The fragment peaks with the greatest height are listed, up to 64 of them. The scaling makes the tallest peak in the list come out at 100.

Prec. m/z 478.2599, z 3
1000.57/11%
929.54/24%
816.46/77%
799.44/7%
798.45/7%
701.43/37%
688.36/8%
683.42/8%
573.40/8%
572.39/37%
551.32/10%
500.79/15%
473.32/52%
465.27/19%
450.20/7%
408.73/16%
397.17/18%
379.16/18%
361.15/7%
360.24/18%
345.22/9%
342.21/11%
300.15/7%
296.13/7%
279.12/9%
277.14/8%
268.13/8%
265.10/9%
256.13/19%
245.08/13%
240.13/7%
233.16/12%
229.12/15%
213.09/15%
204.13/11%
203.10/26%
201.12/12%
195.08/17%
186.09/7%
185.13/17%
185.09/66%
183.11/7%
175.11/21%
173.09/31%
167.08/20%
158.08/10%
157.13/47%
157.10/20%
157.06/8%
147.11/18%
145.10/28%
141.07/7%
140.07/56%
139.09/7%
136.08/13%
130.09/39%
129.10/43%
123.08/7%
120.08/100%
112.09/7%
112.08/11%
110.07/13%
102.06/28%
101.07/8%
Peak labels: {"y1": 147.11, "y2": 204.13, "y3": 360.24, "y4": 473.32, "y5": 572.39, "y6": 701.43, "y7": 816.46, "y7 2+": 408.73, "y8": 929.54, "y8 2+": 465.27, "y9": 1000.57, "y9 2+": 500.79, "y10 2+": 551.32, "y1-H2O": 129.10, "y1-NH3": 130.09, "y6-H2O": 683.42, "y6-H2O 2+": 342.21, "y7-H2O": 798.45, "b2-H2O": 213.09, "a1": 102.06, "a2": 203.10, "internal ALD": 300.15, "immonium R-NH3": 112.09}
Match: ETTTALDEVLRGK - 0.99
Modified residues: none; Monoisotopic mass: 1431.7569 Da; Precursor mass error: +0.7 ppm; Share of listed intensity explained: 42%; Bonds covered: 10 of 12; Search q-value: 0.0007; Species: Nitrospira moscoviensis; Residues whose order the peaks leave open: E1-T3

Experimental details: The origin of the sample is Nitrospira moscoviensis. The sample: strain: M-1; genome: NZ_CP011801.1; material: cells; medium: NOB mineral salts medium with nitrite; setting: membrane bioreactor, steady state; extract: membrane protein fraction (DDM solubilised). Protease: trypsin. Data acquired on Q Exactive.